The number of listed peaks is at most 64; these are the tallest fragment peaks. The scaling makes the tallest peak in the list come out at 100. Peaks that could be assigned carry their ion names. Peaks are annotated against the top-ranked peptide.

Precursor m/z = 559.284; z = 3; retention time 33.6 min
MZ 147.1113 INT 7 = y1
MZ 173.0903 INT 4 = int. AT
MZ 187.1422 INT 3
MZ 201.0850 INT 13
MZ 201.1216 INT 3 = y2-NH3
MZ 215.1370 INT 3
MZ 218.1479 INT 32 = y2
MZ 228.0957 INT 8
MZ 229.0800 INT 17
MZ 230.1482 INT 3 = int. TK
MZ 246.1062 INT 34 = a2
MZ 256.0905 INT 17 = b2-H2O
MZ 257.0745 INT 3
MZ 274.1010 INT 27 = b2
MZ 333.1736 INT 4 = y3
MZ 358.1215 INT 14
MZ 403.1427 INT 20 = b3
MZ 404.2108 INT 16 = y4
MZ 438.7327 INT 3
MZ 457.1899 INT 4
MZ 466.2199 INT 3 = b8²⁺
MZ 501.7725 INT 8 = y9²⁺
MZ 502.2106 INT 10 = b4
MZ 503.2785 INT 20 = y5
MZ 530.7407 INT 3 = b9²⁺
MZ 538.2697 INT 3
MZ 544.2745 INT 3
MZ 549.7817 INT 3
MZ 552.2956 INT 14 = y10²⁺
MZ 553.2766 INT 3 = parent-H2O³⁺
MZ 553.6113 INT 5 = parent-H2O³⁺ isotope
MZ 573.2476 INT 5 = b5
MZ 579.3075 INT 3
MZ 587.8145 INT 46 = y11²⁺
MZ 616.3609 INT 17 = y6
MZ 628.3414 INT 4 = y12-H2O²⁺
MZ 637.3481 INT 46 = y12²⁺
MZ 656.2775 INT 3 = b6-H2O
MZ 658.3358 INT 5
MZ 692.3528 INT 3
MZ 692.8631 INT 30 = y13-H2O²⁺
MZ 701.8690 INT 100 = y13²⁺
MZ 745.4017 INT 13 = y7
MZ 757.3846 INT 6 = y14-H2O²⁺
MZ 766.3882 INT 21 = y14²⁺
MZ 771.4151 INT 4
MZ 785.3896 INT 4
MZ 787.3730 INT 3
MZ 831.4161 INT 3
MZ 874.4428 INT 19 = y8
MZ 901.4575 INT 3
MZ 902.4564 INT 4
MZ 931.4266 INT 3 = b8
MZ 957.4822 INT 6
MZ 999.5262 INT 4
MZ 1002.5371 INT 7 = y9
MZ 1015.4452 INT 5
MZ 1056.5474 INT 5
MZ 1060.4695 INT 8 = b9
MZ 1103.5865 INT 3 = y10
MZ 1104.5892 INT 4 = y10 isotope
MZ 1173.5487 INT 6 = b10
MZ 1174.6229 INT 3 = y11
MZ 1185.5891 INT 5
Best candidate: [Carbamidomethyl]-SEEVATKEELVADAK - 80%
Measured neutral mass: 1674.830 Da

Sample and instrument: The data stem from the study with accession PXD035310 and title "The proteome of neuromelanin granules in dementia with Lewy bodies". Sample from Homo sapiens. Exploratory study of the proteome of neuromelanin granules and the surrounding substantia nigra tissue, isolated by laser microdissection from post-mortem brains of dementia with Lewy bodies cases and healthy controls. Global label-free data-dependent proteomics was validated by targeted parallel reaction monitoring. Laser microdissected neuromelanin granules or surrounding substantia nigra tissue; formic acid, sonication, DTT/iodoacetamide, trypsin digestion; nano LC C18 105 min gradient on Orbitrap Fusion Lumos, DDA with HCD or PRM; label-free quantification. Enzymatic digestion was performed using trypsin. Instrument = Orbitrap Fusion Lumos; fragmentation = HCD.